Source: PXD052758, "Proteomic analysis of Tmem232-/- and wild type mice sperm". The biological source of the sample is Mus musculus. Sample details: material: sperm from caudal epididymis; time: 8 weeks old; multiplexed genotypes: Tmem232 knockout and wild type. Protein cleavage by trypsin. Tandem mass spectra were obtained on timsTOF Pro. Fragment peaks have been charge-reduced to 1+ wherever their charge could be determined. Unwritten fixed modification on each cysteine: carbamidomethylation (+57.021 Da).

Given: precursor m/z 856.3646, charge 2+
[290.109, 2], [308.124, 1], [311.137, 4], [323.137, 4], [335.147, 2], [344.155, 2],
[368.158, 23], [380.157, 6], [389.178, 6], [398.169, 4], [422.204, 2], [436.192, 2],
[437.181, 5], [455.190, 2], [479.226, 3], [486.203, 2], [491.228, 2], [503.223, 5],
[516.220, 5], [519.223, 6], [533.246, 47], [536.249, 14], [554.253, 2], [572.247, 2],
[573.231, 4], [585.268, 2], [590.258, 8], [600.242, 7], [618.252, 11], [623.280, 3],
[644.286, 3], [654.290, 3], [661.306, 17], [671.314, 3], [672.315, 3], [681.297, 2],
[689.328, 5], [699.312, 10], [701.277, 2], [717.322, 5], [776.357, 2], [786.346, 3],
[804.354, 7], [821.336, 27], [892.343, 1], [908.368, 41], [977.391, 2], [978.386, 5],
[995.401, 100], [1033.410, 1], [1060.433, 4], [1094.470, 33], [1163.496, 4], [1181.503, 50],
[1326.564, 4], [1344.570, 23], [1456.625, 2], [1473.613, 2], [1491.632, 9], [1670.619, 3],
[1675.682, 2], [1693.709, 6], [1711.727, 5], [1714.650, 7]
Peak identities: [(335.147, "y2"), (436.192, "y3"), (533.246, "y4"), (661.306, "y5"), (821.336, "y6"), (908.368, "y7"), (995.401, "y8"), (1094.470, "y9"), (1181.503, "y10"), (1344.570, "y11"), (1491.632, "y12"), (368.158, "b3"), (618.252, "b5"), (717.322, "b6"), (804.354, "b7"), (516.220, "y4-NH3"), (644.286, "y5-NH3"), (977.391, "y8-H2O"), (1163.496, "y10-H2O"), (1326.564, "y11-H2O"), (1473.613, "y12-H2O"), (600.242, "b5-H2O"), (699.312, "b6-H2O"), (786.346, "b7-H2O"), (1033.410, "b9-H2O"), (590.258, "a5"), (689.328, "a6"), (776.357, "a7"), (311.137, "internal YF"), (380.157, "internal FYS-H2O"), (398.169, "internal FYS")]
Best match: GYFYSVSSCQPTCR [very strong, 99%]
PTMs: only the fixed ones
Molecular formula: C73H106N20O24S2
Calculated monoisotopic mass: 1710.7130 Da
Bond coverage: 11 of 13
Neutral mass: 1710.715 Da
Stretches of unproven order: G1-Y2, C13-R14